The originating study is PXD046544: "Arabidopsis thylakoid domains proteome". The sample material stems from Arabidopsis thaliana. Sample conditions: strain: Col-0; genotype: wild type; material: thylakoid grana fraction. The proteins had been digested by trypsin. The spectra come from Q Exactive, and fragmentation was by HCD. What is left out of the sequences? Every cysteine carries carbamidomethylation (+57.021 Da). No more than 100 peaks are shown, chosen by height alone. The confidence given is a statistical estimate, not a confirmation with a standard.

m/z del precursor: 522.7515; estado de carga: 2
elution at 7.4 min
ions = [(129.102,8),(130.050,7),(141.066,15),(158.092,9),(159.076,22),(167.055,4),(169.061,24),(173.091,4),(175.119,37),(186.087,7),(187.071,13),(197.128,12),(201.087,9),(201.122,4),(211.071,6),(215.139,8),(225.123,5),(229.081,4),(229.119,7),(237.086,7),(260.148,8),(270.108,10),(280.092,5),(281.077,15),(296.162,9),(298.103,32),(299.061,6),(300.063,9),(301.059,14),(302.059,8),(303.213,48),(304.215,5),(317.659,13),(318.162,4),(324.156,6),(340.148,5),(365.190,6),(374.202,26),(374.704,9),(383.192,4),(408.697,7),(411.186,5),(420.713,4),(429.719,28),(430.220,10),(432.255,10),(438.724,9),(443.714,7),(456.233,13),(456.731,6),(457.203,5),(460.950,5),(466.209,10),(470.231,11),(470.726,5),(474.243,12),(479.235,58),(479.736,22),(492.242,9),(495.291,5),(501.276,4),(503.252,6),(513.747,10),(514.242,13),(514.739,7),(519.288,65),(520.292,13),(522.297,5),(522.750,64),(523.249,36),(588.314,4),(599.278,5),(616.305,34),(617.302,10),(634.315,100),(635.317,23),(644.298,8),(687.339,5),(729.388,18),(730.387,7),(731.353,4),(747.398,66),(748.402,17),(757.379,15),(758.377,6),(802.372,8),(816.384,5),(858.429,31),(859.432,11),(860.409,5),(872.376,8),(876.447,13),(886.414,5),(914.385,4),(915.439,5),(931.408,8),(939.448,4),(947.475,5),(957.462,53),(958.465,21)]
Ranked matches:
#1 N(-nh3)AELDSEKR [probable]
Modifications: ammonia loss on N1
Precursor mass error: +0.1 ppm
Intensity explained: 63%
Cleavages seen: 8 of 8
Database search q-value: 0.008
Measured neutral mass: 1043.488 Da
Assigned peaks: [(141.066, "a_2"), (158.092, "y_1-NH3"), (169.061, "b_2"), (173.091, "int AE-CO"), (175.119, "y_1"), (201.087, "int AE"), (201.122, "int LD-CO"), (229.119, "int LD"), (260.148, "y_4 2+"), (270.108, "a_3"), (280.092, "b_3-H2O"), (281.077, "b_3-NH3"), (298.103, "b_3"), (303.213, "y_2"), (304.215, "y_2 13C"), (317.659, "y_5 2+"), (318.162, "y_5 2+ 13C"), (374.202, "y_6 2+"), (374.704, "y_6 2+ 13C"), (383.192, "a_4"), (411.186, "b_4"), (429.719, "y_7-H2O 2+"), (430.220, "y_7-H2O 2+ 13C"), (432.255, "y_3"), (438.724, "y_7 2+"), (474.243, "y_8 2+"), (501.276, "y_4-H2O"), (513.747, "precursor-H2O 2+"), (514.242, "precursor-NH3 2+"), (514.739, "precursor-NH3 2+ 13C"), (519.288, "y_4"), (520.292, "y_4 13C"), (522.750, "precursor 2+"), (523.249, "precursor 2+ 13C"), (616.305, "y_5-H2O"), (634.315, "y_5"), (635.317, "y_5 13C"), (729.388, "y_6-H2O"), (730.387, "y_6-H2O 13C"), (747.398, "y_6"), (748.402, "y_6 13C"), (858.429, "y_7-H2O"), (859.432, "y_7-H2O 13C"), (876.447, "y_7"), (947.475, "y_8")]